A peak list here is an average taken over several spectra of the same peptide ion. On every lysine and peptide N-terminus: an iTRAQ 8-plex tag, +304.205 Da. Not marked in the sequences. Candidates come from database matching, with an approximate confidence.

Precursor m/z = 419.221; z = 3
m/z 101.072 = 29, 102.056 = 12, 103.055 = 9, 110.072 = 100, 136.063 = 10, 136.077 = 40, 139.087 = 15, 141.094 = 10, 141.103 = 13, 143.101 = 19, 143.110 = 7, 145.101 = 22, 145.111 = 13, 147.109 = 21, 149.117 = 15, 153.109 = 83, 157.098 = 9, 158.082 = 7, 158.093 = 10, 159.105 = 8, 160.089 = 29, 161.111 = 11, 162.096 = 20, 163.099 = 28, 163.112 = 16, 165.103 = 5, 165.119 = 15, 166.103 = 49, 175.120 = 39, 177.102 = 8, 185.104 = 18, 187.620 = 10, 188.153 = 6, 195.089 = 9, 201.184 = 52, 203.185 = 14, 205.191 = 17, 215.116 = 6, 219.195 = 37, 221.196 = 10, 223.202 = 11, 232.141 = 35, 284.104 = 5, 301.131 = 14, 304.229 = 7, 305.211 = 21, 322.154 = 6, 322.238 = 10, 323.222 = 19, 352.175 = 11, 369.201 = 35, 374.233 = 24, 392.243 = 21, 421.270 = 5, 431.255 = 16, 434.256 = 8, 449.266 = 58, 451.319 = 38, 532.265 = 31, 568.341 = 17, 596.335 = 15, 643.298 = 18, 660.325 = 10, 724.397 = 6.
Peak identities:
175.12: y1
232.14: y2
369.20: y3
185.10: y3 2+
532.27: y4
660.33: y5
392.24: b1
449.27: b2
596.34: b3
724.40: b4
158.09: y1-NH3
215.12: y2-NH3
352.18: y3-NH3
643.30: y5-NH3
322.15: y5-NH3 2+
431.26: b2-H2O
421.27: a2
568.34: a3
101.07: Imm-Q
110.07: Imm-H
136.08: Imm-Y
305.21: intact tag
First choice: SGFQYHGR
How sure: secure
PTMs: only the fixed ones; Chemical formula: C49[13C]7H82N17[15N]O15; Calculated mass: 1254.6412 Da; Cleavages seen: 7 of 7; Taxon: Escherichia coli; Order not shown by the fragments: none

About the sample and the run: Sample from Escherichia coli. Ion dissociation was performed by HCD.